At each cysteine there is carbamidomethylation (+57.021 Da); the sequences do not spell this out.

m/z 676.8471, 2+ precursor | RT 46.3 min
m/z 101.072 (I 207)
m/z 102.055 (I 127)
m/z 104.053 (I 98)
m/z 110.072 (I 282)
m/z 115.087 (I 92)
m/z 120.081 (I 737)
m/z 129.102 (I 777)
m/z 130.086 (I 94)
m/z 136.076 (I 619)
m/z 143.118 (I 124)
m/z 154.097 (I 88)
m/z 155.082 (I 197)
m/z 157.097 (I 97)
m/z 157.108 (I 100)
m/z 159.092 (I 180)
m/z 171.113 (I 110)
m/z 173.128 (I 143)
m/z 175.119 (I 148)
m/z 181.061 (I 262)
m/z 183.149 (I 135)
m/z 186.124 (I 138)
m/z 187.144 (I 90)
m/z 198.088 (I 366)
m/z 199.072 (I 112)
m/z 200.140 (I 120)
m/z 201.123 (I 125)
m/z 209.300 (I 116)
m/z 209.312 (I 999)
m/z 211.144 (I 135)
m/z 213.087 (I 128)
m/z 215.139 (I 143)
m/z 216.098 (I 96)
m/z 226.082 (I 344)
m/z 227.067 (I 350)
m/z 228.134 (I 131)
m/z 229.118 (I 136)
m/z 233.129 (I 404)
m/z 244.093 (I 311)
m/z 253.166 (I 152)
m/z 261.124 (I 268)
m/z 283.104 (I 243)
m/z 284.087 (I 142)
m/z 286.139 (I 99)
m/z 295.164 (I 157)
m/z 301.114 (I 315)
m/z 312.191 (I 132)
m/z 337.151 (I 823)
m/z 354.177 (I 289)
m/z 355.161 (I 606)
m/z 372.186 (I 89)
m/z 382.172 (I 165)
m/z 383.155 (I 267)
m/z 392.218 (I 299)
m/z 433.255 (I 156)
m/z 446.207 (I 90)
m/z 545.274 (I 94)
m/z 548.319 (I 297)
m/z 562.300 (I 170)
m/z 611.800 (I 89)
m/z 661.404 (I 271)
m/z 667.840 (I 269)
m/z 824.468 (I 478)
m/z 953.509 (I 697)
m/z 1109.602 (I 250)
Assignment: QDGVEYLRPYL
Match confidence: 99%
Modifications: none
Precursor mass error: +1.8 ppm
Share of listed intensity explained: 40%
Cleavages seen: 8 of 10
Annotated peaks:
101.072: a1
102.055: E immonium
136.076: Y immonium
216.098: a2
226.082: b2-H2O
227.067: b2-NH3
244.093: b2
283.104: b3-H2O
284.087: b3-NH3
286.139: int. GVE
295.164: y2
301.114: b3
382.172: b4-H2O
383.155: b4-NH3
392.218: y3
433.255: int. YLR
548.319: y4
562.300: int. EYLR
661.404: y5
667.840: prec-H2O++
824.468: y6
953.509: y7
1109.602: y9

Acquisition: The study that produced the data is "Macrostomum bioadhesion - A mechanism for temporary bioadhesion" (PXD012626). The specimen is from Macrostomum lignano. Conditions of this sample: strain: DV1. Digestion protease: trypsin. Setup: Q Exactive, HCD.